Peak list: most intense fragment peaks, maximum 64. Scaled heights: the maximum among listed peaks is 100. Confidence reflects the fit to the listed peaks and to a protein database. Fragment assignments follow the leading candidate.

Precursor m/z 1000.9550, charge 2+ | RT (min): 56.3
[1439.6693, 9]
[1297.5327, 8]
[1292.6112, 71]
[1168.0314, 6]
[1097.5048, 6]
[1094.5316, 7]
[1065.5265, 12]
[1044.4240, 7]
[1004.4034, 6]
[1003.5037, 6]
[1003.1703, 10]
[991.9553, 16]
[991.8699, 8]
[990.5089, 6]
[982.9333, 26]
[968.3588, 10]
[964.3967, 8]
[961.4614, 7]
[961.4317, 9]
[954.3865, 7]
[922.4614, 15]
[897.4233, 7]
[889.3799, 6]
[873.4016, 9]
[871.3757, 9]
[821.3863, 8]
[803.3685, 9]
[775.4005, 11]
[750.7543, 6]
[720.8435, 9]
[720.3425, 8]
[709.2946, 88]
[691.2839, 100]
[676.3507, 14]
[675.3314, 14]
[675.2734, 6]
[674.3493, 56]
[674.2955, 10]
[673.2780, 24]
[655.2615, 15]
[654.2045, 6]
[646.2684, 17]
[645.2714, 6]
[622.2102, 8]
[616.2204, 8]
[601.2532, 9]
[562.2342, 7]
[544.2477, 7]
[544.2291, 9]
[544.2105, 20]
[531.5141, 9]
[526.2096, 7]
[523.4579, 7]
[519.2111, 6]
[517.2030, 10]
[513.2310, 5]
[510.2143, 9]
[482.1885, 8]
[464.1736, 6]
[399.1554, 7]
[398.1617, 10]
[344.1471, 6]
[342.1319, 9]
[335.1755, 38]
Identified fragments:
335.1755 → y3
674.3493 → y6
775.4005 → y7
922.4614 → y8
1094.5316 → y10
1292.6112 → y12
1439.6693 → y13
720.3425 → y13++
821.3863 → y15++
562.2342 → b5
709.2946 → b6
342.1319 → b3-H2O
544.2291 → b5-H2O
691.2839 → b6-H2O
889.3799 → b8-H2O
991.9553 → precursor-H2O++
720.8435 → y13++ 13C
Rank 1: EETTTFPTGDFTPEIGMK - fairly confident
Modifications: none
Monoisotopic mass: 1999.9085 Da
Mass error: -6.5 ppm
Share of listed intensity explained: 52%
Cleavages seen: 8 of 17
Observed mass: 1999.895 Da
Order not fixed by the main ion series: E1-T3, P7-T8, G9-D10, P13-I15, G16-K18

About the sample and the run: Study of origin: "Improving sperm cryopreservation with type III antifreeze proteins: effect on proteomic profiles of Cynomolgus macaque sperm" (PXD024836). Experimental condition: organism: Macaca fascicularis; material: sperm. Protein digestion was performed with trypsin. Mass spectrometer: timsTOF Pro.